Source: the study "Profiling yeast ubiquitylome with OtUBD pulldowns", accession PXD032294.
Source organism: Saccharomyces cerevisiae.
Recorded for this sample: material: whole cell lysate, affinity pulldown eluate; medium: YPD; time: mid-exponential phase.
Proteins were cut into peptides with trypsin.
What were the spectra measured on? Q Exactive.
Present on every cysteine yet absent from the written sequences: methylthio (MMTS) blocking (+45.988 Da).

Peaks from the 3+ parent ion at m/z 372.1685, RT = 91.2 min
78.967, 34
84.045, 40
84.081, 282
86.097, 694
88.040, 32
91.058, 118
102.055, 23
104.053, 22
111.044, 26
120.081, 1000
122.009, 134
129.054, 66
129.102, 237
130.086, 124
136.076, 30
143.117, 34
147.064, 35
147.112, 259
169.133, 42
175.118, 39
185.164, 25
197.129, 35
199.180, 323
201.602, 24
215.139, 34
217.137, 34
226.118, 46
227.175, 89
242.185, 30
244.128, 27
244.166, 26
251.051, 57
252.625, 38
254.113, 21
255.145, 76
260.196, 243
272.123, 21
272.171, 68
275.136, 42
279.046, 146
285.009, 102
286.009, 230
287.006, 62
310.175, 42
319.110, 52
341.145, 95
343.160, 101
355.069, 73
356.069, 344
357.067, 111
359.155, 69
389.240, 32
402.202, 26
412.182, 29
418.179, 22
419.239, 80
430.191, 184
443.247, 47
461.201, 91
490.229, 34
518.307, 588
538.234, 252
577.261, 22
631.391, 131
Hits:
  DKDAFCELK: 99%
Formula: C47H75N11O16S2; Theoretical neutral mass: 1113.4835 Da; Error: +0.2 ppm; Backbone bonds with an ion: 7 of 8; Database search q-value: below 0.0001
Interpreted peaks: 84.045 immonium E-H2O, 84.081 immonium K-NH3, 86.097 immonium L/I, 88.040 a1, 102.055 immonium E, 120.081 immonium F, 129.102 y1-H2O, 130.086 y1-NH3, 147.112 y1, 226.118 b2-H2O, 242.185 y2-H2O, 244.128 b2, 251.051 int. CE-CO, 260.196 y2, 279.046 int. CE, 341.145 b3-H2O, 359.155 b3, 389.240 y3, 412.182 b4-H2O, 430.191 b4, 538.234 y4, 577.261 b5